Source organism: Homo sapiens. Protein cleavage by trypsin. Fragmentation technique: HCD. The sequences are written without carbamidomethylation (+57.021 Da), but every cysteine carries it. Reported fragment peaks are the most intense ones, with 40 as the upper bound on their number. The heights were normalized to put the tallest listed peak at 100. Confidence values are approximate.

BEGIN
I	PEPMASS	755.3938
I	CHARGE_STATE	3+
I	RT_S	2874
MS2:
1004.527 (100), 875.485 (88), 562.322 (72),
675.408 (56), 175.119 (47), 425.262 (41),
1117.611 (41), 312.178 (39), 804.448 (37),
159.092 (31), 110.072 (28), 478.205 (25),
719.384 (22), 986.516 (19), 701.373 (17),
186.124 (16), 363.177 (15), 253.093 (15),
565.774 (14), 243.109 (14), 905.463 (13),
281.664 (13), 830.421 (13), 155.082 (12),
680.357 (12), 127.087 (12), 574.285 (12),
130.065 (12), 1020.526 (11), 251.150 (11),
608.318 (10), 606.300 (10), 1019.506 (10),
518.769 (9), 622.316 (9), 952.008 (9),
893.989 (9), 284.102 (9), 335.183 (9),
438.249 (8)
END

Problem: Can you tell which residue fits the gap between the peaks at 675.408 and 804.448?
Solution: Gap of 129.040 observed, consistent with residue mass 129.043 for glutamate (E).

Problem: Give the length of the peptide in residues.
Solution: The peptide has 19 residues.

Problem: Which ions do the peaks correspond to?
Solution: 175.119 -> y1 +R; 312.178 -> y2 +H; 425.262 -> y3 +L; 562.322 -> y4 +H; 281.664 -> y4(2+); 675.408 -> y5 +I; 804.448 -> y6 +E; 875.485 -> y7 +A; 438.249 -> y7(2+); 1004.527 -> y8 +E; 1117.611 -> y9 +L; 680.357 -> y11(2+) +NQ; 893.989 -> y14(2+) +KLW; 155.082 -> b2 +GP; 363.177 -> b4 +AH; 478.205 -> b5 +D; 606.300 -> b6 +K; 719.384 -> b7 +L; 905.463 -> b8 +W; 1019.506 -> b9 +N; 574.285 -> b10(2+) +Q; 986.516 -> y8-H2O; 701.373 -> b7-H2O; 565.774 -> b10-NH3(2+); 622.316 -> b11-NH3(2+); 127.087 -> a2; 335.183 -> a4; 243.109 -> int. NQ; 251.150 -> int. IH; 253.093 -> int. HD; 110.072 -> imm(H); 159.092 -> imm(W)

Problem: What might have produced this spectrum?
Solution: GPAHDKLWNQLEAEIHLHR
How sure: almost certain, 99%

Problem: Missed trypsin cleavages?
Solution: The count is 1, after K6.

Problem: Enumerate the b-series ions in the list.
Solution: b2, b4, b5, b6, b7, b8, b9 and b10.